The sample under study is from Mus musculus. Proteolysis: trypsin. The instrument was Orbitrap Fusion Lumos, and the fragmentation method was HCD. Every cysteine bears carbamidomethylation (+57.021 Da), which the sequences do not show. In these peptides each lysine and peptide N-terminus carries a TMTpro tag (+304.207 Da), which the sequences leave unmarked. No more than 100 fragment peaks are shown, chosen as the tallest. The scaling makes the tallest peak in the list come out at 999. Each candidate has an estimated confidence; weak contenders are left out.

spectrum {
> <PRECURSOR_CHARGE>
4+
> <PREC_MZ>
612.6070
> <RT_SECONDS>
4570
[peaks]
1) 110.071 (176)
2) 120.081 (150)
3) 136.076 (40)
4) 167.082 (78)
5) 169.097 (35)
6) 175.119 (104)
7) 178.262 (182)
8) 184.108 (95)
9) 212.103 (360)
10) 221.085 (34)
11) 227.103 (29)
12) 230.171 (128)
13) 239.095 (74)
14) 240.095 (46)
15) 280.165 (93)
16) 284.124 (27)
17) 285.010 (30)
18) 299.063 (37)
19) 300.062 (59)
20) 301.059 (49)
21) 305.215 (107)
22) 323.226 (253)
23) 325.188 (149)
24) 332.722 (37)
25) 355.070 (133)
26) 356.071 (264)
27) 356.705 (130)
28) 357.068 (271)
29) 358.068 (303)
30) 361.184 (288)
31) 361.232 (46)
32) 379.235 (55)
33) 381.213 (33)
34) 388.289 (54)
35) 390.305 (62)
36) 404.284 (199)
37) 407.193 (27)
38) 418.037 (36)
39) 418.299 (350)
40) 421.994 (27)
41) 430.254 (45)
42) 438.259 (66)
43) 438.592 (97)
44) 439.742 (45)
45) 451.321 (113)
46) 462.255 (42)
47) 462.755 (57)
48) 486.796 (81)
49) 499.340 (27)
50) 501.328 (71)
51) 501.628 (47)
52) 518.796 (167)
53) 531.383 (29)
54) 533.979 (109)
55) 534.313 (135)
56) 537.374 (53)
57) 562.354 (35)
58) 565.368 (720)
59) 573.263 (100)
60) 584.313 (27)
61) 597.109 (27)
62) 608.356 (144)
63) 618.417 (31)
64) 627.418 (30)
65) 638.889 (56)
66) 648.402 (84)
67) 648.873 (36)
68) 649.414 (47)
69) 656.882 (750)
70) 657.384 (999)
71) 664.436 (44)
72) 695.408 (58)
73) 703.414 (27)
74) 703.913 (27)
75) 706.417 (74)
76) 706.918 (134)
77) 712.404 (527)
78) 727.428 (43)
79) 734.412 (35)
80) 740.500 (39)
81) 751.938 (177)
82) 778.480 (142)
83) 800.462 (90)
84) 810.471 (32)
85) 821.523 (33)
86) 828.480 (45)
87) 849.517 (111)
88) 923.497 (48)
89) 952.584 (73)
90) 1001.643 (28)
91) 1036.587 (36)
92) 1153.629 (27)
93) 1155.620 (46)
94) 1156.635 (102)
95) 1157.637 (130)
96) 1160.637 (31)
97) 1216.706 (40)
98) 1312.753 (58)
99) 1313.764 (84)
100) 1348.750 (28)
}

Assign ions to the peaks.
175.119 y1 +R | 361.184 y3 +GE | 573.263 y5 +PD | 608.356 y8^2 +PKI | 1312.753 y9 +P | 656.882 y9^2 | 438.259 y9^3 | 706.417 y10^2 +V | 418.299 b1 +L | 565.368 b2 +F | 712.404 b3 +M[Oxidation] | 923.497 b5 +PN | 1036.587 b6 +L | 648.402 b3-64 | 390.305 a1 | 537.374 a2 | 325.188 internal-PNL | 627.418 internal-PPK | 740.500 internal-PPKI | 952.584 internal-PPKIPD | 120.081 immonium F | 305.215 whole tag | 438.592 y9^3 iso1 | 657.384 y9^2 iso1 | 1313.764 y9 iso1

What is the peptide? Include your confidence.
LFM[Oxidation]PNLVPPKIPDGER
Posterior probability: 0.99

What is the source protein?
Troponin T, cardiac muscle (Tnnt2, P50752), residues 82 to 97.